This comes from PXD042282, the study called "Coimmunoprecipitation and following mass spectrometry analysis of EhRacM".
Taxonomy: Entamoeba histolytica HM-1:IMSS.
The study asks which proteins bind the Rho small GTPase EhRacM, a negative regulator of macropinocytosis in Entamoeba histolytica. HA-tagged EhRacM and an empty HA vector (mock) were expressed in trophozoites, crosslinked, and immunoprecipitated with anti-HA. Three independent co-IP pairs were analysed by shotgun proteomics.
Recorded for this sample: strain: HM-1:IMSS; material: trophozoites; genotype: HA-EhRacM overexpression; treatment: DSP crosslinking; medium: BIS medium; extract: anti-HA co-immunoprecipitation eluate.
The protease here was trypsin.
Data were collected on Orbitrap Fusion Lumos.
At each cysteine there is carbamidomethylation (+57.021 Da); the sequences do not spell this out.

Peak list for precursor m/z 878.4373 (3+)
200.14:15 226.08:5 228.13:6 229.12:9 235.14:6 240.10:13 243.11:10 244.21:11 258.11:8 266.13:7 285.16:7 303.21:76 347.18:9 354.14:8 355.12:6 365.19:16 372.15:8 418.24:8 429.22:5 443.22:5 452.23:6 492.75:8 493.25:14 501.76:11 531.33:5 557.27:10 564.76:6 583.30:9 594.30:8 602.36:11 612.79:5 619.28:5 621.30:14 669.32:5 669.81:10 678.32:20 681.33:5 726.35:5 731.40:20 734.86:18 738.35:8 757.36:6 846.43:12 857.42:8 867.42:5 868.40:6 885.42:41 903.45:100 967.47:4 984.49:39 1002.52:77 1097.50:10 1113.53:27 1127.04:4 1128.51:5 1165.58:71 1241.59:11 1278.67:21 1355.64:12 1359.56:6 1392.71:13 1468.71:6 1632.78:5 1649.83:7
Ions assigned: y2 +KR (303.21) | y3 +D (418.24) | y4 +I (531.33) | y5 +A (602.36) | y6 +E (731.40) | y7 +D (846.43) | y8 +G (903.45) | y8^2 (452.23) | y9 +V (1002.52) | y9^2 (501.76) | y10 +Y (1165.58) | y10^2 (583.30) | y11 +L (1278.67) | y12 +N (1392.71) | y14 +EQ (1649.83) | b2 +NL (228.13) | b3 +H (365.19) | b4 +Q (493.25) | b5 +T (594.30) | b6 +S (681.33) | b7 +G (738.35) | b8 +F (885.42) | b8^2 (443.22) | b9 +V (984.49) | b9^2 (492.75) | b10 +E (1113.53) | b10^2 (557.27) | b11 +Q (1241.59) | b11^2 (621.30) | b12 +N (1355.64) | b12^2 (678.32) | b13 +L (1468.71) | b13^2 (734.86) | y14-17 (1632.78) | b3-18 (347.18) | b8-18 (867.42) | b8-17 (868.40) | b9-17 (967.47) | b11-17^2 (612.79) | b12-18^2 (669.32) | b12-17^2 (669.81) | b13-17^2 (726.35) | b15-17^2 (857.42) | a2 (200.14) | VE internal (229.12) | EQ-18 internal (240.10) | QN internal (243.11) | EQ internal (258.11) | HQ internal (266.13) | EQN-18 internal (354.14) | EQN internal (372.15)
Potential peptides:
1) NLHQTSGFVEQNLYVGDEAIDKR (prob. 99%)
Mods: none; Elemental formula: C114H177N33O39; Theoretical neutral mass: 2632.2881 Da; Precursor mass error: +0.7 ppm; Intensity explained: 91%; Bond coverage: 20 of 22; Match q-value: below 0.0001; From protein: Actin, putative (EHI_008780, C4M0P2); Location: 454-476; Precursor neutral mass: 2632.290 Da